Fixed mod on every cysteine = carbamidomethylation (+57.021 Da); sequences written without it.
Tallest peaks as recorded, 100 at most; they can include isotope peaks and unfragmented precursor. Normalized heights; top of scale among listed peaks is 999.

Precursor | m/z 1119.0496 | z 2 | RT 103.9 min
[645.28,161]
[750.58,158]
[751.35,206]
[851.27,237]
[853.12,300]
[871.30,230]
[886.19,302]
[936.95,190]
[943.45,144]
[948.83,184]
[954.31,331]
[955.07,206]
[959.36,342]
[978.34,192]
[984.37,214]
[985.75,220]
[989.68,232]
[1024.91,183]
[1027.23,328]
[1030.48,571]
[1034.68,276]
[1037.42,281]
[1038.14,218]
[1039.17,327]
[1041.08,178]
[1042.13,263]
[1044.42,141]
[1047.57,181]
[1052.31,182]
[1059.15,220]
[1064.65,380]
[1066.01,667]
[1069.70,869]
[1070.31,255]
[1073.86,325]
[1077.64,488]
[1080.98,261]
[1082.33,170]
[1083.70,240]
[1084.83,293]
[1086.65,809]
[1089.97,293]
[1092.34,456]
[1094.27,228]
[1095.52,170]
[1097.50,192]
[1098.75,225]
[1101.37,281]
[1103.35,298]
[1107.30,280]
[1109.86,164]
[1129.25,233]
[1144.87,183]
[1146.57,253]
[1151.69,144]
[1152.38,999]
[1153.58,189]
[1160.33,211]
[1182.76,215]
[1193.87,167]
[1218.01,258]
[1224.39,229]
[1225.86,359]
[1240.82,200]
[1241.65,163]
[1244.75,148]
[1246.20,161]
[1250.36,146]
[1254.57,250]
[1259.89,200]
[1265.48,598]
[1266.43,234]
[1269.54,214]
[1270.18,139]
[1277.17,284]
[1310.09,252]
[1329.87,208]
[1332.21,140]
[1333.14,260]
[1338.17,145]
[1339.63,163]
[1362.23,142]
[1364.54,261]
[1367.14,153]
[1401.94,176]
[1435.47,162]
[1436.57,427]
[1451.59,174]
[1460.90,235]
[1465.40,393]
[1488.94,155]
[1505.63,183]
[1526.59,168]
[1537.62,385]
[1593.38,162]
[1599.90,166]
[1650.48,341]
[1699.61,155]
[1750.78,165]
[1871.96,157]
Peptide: QDSASVITAVISSDIGYYYGK (confidence 45%) or QDSASVITAVISSDLGYYYGK (confidence 45%)
Leucine and isoleucine cannot be told apart here.
Precursor neutral mass: 2236.085 Da
Assigned peaks for the leading candidate: [(954.31, "y18^2"), (978.34, "y8"), (1152.38, "y10"), (1153.58, "y10+i"), (1265.48, "y11"), (1266.43, "y11+i"), (1364.54, "y12")]

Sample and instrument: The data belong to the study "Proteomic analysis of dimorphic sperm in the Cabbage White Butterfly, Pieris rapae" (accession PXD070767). The origin of the sample is Pieris rapae rapae. Sperm from ejaculatory duct separated by panning in PBS with protease inhibitor, pelleted; tryptic peptides on 50 cm PepMap C18, 240 min gradient, Orbitrap Fusion Lumos DDA positive mode, CID MS2; label-free quantification in Proteome Discoverer 2.4. Sample conditions: health: wild-caught adult male. Enzyme used for proteolysis: trypsin. These are CID spectra acquired on Orbitrap Fusion Lumos. The fragment scans are low resolution (about ±0.5 m/z).